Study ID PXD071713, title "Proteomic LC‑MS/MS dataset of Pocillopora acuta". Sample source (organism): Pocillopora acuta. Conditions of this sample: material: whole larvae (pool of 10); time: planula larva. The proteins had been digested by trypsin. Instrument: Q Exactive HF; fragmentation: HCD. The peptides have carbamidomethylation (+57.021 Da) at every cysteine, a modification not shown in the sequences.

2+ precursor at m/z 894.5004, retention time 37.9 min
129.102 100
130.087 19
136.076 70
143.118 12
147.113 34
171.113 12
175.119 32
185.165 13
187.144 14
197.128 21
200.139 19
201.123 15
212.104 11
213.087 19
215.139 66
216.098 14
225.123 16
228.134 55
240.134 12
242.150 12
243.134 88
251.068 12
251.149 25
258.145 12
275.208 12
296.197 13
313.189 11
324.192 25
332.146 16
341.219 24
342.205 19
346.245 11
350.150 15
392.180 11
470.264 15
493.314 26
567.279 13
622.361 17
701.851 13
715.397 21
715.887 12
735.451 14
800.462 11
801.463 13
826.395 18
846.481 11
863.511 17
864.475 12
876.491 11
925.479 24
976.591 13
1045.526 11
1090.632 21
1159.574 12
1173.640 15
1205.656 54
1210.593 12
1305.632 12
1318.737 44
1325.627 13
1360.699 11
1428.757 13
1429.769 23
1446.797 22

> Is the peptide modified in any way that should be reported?
No modifications to list.

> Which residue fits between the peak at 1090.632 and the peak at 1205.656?
A gap of 115.024 fits aspartate (D), residue mass 115.027.

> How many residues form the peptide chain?
The peptide has 15 residues.

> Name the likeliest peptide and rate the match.
ELVQLDNLQLEFAKK
Probability: 0.99
Runners-up: none

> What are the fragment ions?
129.102: y1-H2O+, 130.087: y1-NH3+, 147.113: y1+, 200.139: int(AK), 215.139: a2+, 225.123: b2-H2O+, 228.134: int(VQ), 242.150: int(QL), 243.134: b2+, 275.208: y2+, 324.192: b3-H2O+, 341.219: int(LVQ), 342.205: b3+, 346.245: y3+, 470.264: b4+, 493.314: y4+, 622.361: y5+, 715.397: y12-NH3++, 735.451: y6+, 846.481: y7-NH3+, 863.511: y7+, 976.591: y8+, 1090.632: y9+, 1205.656: y10+, 1318.737: y11+, 1429.769: y12-NH3+, 1446.797: y12+

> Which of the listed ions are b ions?
b2, b3 and b4.

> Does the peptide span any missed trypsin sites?
The enzyme failed to cut after K14, giving a count of 1.

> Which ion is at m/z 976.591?
The peak at m/z 976.591 comes from y8+, that is, the last 8 residues (LQLEFAKK), charge 1+.

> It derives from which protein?
Alpha-actinin (pdam_00002880, A0A3M6U9E3, Pocillopora damicornis), residues 431 to 445.